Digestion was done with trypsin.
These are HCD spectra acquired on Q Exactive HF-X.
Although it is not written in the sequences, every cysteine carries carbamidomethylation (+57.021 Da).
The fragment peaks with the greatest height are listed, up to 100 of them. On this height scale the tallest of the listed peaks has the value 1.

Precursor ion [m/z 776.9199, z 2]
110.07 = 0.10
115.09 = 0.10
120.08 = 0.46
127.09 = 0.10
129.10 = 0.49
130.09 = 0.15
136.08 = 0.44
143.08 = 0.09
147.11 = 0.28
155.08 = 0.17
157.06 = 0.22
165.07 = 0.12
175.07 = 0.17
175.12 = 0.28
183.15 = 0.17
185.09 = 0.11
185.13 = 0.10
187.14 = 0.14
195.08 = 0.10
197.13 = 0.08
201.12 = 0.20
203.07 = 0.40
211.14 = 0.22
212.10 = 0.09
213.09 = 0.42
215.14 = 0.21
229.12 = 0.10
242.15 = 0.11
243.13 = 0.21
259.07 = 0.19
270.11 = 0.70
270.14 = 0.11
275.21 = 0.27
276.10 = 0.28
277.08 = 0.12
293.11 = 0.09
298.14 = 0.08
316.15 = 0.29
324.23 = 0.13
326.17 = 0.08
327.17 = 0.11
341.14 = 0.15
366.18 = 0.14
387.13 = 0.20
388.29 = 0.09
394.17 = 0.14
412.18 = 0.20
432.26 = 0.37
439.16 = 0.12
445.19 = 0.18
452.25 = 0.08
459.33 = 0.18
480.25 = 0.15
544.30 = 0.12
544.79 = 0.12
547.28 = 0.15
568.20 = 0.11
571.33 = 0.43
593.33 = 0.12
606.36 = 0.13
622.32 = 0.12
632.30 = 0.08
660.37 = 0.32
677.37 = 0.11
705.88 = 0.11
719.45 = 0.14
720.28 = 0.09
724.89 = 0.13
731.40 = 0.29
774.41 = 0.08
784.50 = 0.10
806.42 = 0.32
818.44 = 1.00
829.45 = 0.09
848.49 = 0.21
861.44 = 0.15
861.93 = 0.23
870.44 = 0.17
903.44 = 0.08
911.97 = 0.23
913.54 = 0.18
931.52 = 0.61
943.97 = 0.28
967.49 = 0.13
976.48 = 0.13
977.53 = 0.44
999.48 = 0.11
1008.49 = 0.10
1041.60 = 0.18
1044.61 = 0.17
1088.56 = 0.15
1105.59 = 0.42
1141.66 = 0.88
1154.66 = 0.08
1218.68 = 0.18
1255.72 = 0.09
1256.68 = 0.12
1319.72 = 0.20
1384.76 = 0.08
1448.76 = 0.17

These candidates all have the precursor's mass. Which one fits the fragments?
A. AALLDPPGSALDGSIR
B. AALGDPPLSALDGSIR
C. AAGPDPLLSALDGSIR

It is C, AAGPDPLLSALDGSIR. b and y ions matched: 8 for A, 10 for B and 16 for C.

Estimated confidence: 99%
Fragment matches: 175.12 is y1; 432.26 is y4; 547.28 is y5; 660.37 is y6; 731.40 is y7; 818.44 is y8; 931.52 is y9; 1044.61 is y10; 1141.66 is y11; 571.33 is y11²⁺; 1256.68 is y12; 677.37 is y13²⁺; 705.88 is y14²⁺; 143.08 is b2; 412.18 is b5; 622.32 is b7; 394.17 is b5-H2O; 115.09 is a2; 270.11 is GPD internal; 324.23 is PLL internal; 326.17 is DPL internal; 341.14 is AGPD internal
Likely also present: SDLEM[Oxidation]QYETLQEELM[Oxidation]ALKK (3+, m/z 777.71): 147.11 is y1; 203.07 is b2; 275.21 is y2; 316.15 is b3; 388.29 is y3; 445.19 is b4; 459.33 is y4; 606.36 is y5; 719.45 is y6; 848.49 is y7; 977.53 is y8; 1105.59 is y9; 1218.68 is y10; 1319.72 is y11; 1448.76 is y12